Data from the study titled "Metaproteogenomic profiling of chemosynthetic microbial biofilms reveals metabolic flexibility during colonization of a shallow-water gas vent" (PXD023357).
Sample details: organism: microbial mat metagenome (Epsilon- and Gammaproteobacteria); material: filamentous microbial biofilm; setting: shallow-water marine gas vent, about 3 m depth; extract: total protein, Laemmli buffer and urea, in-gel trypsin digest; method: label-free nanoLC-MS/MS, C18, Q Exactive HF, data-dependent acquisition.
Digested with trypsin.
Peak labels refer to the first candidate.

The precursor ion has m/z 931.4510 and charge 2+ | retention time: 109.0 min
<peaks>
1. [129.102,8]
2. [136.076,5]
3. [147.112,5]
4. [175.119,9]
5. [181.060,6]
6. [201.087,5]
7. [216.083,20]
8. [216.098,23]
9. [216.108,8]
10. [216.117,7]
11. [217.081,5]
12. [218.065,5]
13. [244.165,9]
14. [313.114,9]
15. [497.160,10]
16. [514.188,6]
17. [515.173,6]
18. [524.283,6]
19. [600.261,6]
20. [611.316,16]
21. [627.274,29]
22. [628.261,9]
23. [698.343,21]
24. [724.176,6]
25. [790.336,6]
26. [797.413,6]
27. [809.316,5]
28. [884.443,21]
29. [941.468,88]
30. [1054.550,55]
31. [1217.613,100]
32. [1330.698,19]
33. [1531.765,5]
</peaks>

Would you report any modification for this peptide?
No reportable modification.

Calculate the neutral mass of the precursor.
1860.887 Da, from (m/z − 1.00728) × 2.

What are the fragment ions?
175.119,y1 +R
524.283,y4 +SYV
611.316,y5 +S
698.343,y6 +S
797.413,y7 +V
884.443,y8 +S
941.468,y9 +G
1054.550,y10 +L
1217.613,y11 +Y
1330.698,y12 +I
1531.765,y14 +SN
313.114,b4-H2O
514.188,b6-H2O
515.173,b6-NH3
627.274,b7-H2O
628.261,b7-NH3
790.336,b8-H2O
216.098,a3
136.076,Y immonium

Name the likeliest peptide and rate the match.
EGGSSNIYLGSVSSSYVR (prob. 99%)

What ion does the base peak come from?
At m/z 1217.613 the ion is y11, which denotes the last 11 residues (YLGSVSSSYVR), charge 1+.

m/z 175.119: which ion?
m/z 175.119 represents y1, namely the last residue (R), charge 1+.

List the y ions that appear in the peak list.
y1, y4, y5, y6, y7, y8, y9, y10, y11, y12 and y14.